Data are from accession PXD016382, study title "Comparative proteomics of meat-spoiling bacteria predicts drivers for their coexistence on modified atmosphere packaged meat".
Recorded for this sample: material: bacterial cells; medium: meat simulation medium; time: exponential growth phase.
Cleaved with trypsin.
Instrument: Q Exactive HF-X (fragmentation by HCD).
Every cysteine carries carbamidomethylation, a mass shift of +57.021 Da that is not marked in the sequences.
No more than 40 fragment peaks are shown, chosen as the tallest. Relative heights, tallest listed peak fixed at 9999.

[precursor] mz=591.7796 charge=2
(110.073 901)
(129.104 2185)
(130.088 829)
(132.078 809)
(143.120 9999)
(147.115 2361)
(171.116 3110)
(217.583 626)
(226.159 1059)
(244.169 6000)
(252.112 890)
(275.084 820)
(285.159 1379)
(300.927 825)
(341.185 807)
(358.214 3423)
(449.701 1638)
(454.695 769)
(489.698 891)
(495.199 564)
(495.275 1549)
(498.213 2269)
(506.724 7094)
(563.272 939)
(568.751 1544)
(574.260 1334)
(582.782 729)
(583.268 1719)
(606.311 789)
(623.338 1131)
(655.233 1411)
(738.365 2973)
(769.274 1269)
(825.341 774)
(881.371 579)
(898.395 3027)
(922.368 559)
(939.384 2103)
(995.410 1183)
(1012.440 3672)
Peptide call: GLNCDQHNPK - very high
Chemical formula: C47H75N17O17S
Theoretical neutral mass: 1181.5248 Da
Share of listed intensity explained: 87%
Backbone bonds with an ion: 9 of 9
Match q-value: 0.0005
Source protein: Acetyltransferase (BTBSAS_190029, A0A1D2K5U5)
Protein positions: 149-158
Peptide ends: one end was not made by the enzyme
Order taken from the database: none
Matched peaks:
mz,ion
110.07,imm H
129.10,y1-H2O
130.09,y1-NH3
143.12,a2
147.12,y1
171.12,b2
226.16,y2-H2O
244.17,y2
252.11,internal-HN
275.08,internal-NC
285.16,b3
341.19,y3-NH3
358.21,y3
449.70,y7²⁺
495.20,internal-DQHN
495.28,y4
498.21,y8-NH3²⁺
506.72,y8²⁺
563.27,y9²⁺
583.27,prec-NH3²⁺
606.31,y5-NH3
623.34,y5
738.37,y6
825.34,b7
881.37,y7-NH3
898.40,y7
922.37,b8-NH3
939.38,b8
995.41,y8-NH3
1012.44,y8